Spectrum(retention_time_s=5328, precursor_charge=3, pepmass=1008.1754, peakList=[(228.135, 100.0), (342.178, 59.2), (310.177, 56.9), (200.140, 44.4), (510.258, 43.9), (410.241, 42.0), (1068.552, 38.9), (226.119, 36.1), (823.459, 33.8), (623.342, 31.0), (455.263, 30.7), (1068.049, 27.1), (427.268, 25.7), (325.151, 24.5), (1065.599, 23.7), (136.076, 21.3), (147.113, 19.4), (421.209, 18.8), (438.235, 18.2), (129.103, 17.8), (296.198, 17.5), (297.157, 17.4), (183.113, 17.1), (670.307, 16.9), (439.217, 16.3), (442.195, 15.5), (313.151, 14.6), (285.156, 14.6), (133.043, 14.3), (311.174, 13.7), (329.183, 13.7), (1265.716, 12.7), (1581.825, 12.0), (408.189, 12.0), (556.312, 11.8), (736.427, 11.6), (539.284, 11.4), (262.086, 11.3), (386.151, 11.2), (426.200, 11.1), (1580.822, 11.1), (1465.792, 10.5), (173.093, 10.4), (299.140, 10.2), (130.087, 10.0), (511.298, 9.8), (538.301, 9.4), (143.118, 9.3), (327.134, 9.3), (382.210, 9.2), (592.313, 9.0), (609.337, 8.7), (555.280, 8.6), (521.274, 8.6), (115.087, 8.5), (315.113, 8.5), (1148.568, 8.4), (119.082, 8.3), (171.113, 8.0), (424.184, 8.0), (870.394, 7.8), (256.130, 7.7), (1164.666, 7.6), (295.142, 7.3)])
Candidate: GGINLTATC(cam)PQSELDAETVK(gg)SILAEYK (prob. 0.99)
Modified residues: carbamidomethylation on C9 and a diglycine remnant of ubiquitin on K20; Error: +2.6 ppm; Matched intensity: 81%; Organism: Homo sapiens; Order taken from the database: G1-I3, A7-C9, P10-L14, A16-E17
Ion assignments: 147.113 y1, 310.177 y2, 439.217 y3, 510.258 y4, 623.342 y5, 736.427 y6, 823.459 y7, 1065.599 y8, 1164.666 y9, 1265.716 y10, 1465.792 y12, 1580.822 y13, 1068.049 y18++, 228.135 b3, 342.178 b4, 455.263 b5, 556.312 b6, 129.103 y1-H2O, 130.087 y1-NH3, 421.209 y3-H2O, 325.151 b4-NH3, 438.235 b5-NH3, 538.301 b6-H2O, 539.284 b6-NH3, 609.337 b7-H2O, 200.140 a3, 427.268 a5, 143.118 internal GI-CO, 171.113 internal GI, 173.093 internal TA, 226.119 internal PQ, 262.086 internal TC(cam), 285.156 internal GIN, 295.142 internal PQS-H2O, 311.174 internal NLT-H2O, 313.151 internal PQS, 329.183 internal NLT, 386.151 internal C(cam)PQ, 442.195 internal PQSE, 555.280 internal PQSEL, 670.307 internal PQSELD, 133.043 imm. C(cam), 136.076 imm. Y, 1068.552 y18++ isotope, 1581.825 y13 isotope

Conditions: The sample derives from Homo sapiens. Experimental condition: strain: U2OS; material: cells; treatment: MG132 (proteasome inhibitor); dose: 10 µM; time: 4 h; medium: DMEM with 10% fetal bovine serum; extract: diGly (K-ε-GG) antibody enrichment; fraction: pool P1. The peptides come from proteins digested with trypsin. Instrument: Q Exactive; fragmentation: HCD.